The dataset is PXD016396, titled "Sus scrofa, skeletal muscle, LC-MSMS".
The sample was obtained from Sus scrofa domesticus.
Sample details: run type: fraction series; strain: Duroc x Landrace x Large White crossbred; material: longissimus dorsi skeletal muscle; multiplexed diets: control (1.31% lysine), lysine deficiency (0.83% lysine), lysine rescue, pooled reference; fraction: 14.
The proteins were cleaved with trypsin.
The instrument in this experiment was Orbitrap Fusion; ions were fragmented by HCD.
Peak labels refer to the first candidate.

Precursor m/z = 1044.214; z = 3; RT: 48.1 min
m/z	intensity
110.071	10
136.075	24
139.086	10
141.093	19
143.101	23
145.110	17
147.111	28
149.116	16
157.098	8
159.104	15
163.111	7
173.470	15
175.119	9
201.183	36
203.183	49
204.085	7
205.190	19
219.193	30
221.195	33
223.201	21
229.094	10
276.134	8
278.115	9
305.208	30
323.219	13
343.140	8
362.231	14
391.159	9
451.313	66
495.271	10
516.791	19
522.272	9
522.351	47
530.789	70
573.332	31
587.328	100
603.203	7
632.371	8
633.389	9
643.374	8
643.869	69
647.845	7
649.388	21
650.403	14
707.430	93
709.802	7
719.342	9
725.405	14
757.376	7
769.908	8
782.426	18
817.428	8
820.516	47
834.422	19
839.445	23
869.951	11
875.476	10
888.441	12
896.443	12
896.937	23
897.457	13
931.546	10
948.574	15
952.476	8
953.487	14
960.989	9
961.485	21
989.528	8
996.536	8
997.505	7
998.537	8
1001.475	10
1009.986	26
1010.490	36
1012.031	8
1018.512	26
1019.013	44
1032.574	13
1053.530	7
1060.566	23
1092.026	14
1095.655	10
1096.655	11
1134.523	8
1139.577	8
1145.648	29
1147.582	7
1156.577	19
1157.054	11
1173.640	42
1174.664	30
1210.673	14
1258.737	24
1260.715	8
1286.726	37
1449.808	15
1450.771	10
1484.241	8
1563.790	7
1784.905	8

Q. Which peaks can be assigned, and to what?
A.
y1+: 451.313
y2+: 522.351
y3+: 650.403
y4+: 707.430
y5+: 820.516
y6+: 948.574
y7+: 1095.655
y8+: 1210.673
b3+: 649.388
b5+: 875.476
b6+: 989.528
b6++: 495.271
b7+: 1060.566
b7++: 530.789
b8+: 1173.640
b8++: 587.328
b9+: 1286.726
b9++: 643.869
b10+: 1449.808
b10++: 725.405
b11++: 782.426
b12++: 839.445
b14++: 960.989
b15++: 1018.512
b16++: 1092.026
y3-NH3+: 633.389
y6-NH3+: 931.546
b3-NH3+: 632.371
b7-NH3++: 522.272
b14-NH3++: 952.476
b15-NH3++: 1009.986
a7+: 1032.574
a8+: 1145.648
a9+: 1258.737
int NN: 229.094
int FQ: 276.134
int YN: 278.115
int DFQ: 391.159
immonium Y: 136.075
b15-NH3++ iso1: 1010.490
b15++ iso1: 1019.013
y7+ iso1: 1096.655

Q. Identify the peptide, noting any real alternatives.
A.
1. [+304.2054]-TSRPENAIIYNNNEDFQIGQAK[+304.2054]	high

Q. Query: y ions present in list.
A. y1, y2, y3, y4, y5, y6, y7 and y8.

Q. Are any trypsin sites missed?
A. Zero missed sites.